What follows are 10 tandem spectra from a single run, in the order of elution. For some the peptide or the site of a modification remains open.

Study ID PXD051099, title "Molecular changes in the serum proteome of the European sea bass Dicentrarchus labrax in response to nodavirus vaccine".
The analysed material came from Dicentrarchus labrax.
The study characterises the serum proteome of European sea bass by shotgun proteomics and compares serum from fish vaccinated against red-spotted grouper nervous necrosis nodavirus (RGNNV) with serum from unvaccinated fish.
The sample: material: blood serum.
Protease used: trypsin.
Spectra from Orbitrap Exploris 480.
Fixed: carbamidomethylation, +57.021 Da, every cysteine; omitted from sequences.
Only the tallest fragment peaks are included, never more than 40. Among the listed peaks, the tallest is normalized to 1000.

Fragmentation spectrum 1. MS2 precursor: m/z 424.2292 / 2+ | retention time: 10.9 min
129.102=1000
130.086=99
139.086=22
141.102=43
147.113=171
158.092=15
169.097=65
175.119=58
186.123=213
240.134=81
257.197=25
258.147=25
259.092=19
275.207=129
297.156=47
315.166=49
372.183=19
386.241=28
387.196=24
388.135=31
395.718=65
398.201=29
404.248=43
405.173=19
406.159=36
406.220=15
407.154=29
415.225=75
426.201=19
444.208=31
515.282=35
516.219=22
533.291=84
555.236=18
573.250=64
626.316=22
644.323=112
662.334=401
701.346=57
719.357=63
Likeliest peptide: GKEEEKK [high]
Mass error: -1.0 ppm; Share of listed intensity explained: 85%; Residues the ladder does not order: none
Fragment ions: 129.102 (y1-18), 662.334 (y5), 186.123 (b2), 147.113 (y1), 275.207 (y2), 644.323 (y5-18), 130.086 (y1-17), 533.291 (y4), 415.225 (precursor-18^2), 395.718 (y6^2), 169.097 (b2-17), 573.250 (b5), 701.346 (b6), 315.166 (b3), 297.156 (b3-18), 404.248 (y3), 515.282 (y4-18), 444.208 (b4), 388.135 (int EEE), 386.241 (y3-18), 257.197 (y2-18), 258.147 (y4-18^2), 259.092 (int EE), 426.201 (b4-18), 555.236 (b5-18)

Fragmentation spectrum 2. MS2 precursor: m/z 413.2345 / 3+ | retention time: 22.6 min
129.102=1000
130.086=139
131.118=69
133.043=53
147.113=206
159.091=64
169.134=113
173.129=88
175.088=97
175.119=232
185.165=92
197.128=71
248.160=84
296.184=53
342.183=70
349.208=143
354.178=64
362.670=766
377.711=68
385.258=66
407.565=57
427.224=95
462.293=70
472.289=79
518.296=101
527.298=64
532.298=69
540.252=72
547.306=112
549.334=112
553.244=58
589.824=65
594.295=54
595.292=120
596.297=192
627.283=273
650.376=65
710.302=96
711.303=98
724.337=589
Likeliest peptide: no reliable match

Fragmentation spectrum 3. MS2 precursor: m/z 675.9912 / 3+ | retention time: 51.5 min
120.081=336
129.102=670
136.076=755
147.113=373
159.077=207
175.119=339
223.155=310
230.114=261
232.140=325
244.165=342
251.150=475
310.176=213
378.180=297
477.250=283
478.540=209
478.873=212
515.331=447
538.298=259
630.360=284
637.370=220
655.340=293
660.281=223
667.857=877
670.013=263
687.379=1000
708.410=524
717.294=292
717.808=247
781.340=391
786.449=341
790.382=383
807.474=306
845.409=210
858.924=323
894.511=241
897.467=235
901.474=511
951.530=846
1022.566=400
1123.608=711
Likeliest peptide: DADKM[Oxidation]NLQIAYNM[Oxidation]EIPK [low]
Fragment ions: 136.076 (Imm-Y), 129.102 (y1-18), 790.382 (y13-17^2), 147.113 (y1), 244.165 (y2), 159.077 (a2)
Probable second peptide in the scan: QTTAGSVAVYLSR (2+), giving 175.119 (y1), 230.114 (b2), 538.298 (y4), 637.370 (y5), 807.474 (y7), 951.530 (y9), 1022.566 (y10), 1123.608 (y11)

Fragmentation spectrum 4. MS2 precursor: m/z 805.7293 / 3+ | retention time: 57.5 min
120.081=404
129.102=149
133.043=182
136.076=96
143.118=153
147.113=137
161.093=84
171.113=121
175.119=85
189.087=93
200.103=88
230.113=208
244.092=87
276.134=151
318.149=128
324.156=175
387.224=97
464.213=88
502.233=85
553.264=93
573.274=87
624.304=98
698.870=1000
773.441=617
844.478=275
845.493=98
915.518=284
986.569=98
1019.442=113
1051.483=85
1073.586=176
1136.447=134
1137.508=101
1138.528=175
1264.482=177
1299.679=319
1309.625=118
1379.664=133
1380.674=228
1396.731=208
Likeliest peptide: GIM[Oxidation]TTAANENPPESAAAPTSDLLK [high]
Mass error: +1.1 ppm; Share of listed intensity explained: 65%; Residues the ladder does not order: G1-I2, T4-N10, P12-E13, S14-A15, P18-L23
Fragment ions: 698.870 (y14^2), 773.441 (y7), 1299.679 (y13), 915.518 (y9), 844.478 (y8), 1396.731 (y14), 230.113 (int SAA), 1073.586 (y11), 324.156 (int PPE), 143.118 (a2), 129.102 (y1-18), 147.113 (y1), 318.149 (b3), 171.113 (b2), 1019.442 (b10), 387.224 (y7^2), 553.264 (int PPESAA), 189.087 (int TS), 573.274 (b6-18), 244.092 (int NE), 502.233 (b5-18), 161.093 (int TS-28)

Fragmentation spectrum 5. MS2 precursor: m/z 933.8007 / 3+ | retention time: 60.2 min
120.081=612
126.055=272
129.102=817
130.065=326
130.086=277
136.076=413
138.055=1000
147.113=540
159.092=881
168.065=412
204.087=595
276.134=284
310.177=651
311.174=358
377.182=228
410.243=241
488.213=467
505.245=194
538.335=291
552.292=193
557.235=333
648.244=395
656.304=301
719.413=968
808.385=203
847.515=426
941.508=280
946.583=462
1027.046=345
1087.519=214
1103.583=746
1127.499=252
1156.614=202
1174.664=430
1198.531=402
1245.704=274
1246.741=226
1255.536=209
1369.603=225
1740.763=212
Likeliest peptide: [Gln->pyro-Glu]-QTFQCVATHAAGNGQADIVKPNVVYK [very high]
Mass error: -0.3 ppm; Share of listed intensity explained: 60%; Source protein: Ig-like domain-containing protein (A0A8C4IS96); Residues the ladder does not order: Q1-Q4, A7-A10, G14-Q15, P21-V24
Fragment ions: 719.413 (y6), 129.102 (y1-18), 310.177 (y2), 120.081 (Imm-F), 147.113 (y1), 488.213 (b4), 946.583 (y8), 1174.664 (y10), 847.515 (y7), 136.076 (Imm-Y), 1198.531 (b11), 648.244 (b5), 311.174 (int PNV), 1027.046 (y20^2), 276.134 (int FQ), 130.086 (y1-17), 1245.704 (y11), 1127.499 (b10), 410.243 (int PNVV), 377.182 (int TFQ), 1369.603 (b13), 1740.763 (b17), 1255.536 (b12), 1156.614 (y22^2)

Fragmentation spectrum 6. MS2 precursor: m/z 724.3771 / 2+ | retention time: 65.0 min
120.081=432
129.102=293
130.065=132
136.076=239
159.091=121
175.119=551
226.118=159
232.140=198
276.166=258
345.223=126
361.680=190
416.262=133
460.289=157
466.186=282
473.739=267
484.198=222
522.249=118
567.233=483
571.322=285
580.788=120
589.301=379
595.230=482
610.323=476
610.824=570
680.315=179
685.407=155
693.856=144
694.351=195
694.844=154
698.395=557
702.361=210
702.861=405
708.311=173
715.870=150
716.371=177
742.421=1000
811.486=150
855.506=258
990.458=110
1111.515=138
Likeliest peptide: not identified

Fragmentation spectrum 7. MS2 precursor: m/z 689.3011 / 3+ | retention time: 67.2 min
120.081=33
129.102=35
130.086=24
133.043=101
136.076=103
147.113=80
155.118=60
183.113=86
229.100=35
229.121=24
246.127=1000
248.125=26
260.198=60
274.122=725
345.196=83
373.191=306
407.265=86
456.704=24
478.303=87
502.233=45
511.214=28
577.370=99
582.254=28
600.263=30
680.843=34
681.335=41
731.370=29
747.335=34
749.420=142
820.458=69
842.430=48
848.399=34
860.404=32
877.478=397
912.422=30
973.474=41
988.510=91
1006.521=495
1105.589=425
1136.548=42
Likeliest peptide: DFHYAVGYNSPMTM[Oxidation]FNR [very low]; DFHYAVGYNSPM[Oxidation]TMFNR [very low]
The fragments leave the site open.
Fragment ions under the best match: 136.076 (Imm-Y), 120.081 (Imm-F), 912.422 (y7), 456.704 (y7^2)
Probable second peptide in the scan: CLVEGAGDVAFIK (2+), giving 147.113 (y1), 260.198 (y2), 274.122 (b2), 373.191 (b3), 407.265 (y3), 478.303 (y4), 502.233 (b4), 577.370 (y5), 749.420 (y7), 820.458 (y8), 877.478 (y9), 1006.521 (y10), 1105.589 (y11)

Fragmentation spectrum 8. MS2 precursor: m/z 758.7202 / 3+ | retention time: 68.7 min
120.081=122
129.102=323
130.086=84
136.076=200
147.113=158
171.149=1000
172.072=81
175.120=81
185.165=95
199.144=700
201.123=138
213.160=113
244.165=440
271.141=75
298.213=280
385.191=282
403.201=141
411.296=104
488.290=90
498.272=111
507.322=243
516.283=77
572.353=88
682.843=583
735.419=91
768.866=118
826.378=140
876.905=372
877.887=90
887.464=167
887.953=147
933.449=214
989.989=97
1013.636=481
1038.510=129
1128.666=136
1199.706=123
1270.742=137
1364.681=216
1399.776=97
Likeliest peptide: VVGNMGDAMEAADP[Oxidation]AIKNTLLK [high]
Mass error: -0.3 ppm; Share of listed intensity explained: 47%; Source protein: Vitellogenin domain-containing protein (pum2, A0A8C4GTF6); Residues the ladder does not order: G3-M5, G6-M9, P14-L21
Fragment ions: 171.149 (a2), 199.144 (b2), 1013.636 (y9), 129.102 (y1-18), 507.322 (y9^2), 887.464 (y17^2), 147.113 (y1), 1270.742 (y12), 1128.666 (y10), 1038.510 (y20^2), 1199.706 (y11), 1399.776 (y13), 130.086 (y1-17), 172.072 (int GN), 271.141 (int VGN)

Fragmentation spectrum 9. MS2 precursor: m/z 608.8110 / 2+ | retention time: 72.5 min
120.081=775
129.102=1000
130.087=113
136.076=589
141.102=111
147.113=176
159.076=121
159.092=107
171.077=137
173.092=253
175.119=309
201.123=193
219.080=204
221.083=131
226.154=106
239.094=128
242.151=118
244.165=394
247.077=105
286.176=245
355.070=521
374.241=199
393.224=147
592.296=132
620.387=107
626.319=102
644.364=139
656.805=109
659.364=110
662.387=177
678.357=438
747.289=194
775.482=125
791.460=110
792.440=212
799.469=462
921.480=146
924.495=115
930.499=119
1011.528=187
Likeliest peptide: no peptide assigned

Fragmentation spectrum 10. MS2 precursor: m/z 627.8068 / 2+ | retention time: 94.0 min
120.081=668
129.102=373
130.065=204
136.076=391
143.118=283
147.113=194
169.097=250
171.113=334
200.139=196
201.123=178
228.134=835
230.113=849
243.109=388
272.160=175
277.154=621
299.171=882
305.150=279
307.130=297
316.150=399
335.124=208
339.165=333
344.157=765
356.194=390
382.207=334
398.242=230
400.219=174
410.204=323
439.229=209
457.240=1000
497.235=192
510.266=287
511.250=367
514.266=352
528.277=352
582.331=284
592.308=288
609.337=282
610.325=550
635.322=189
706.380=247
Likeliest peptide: unassigned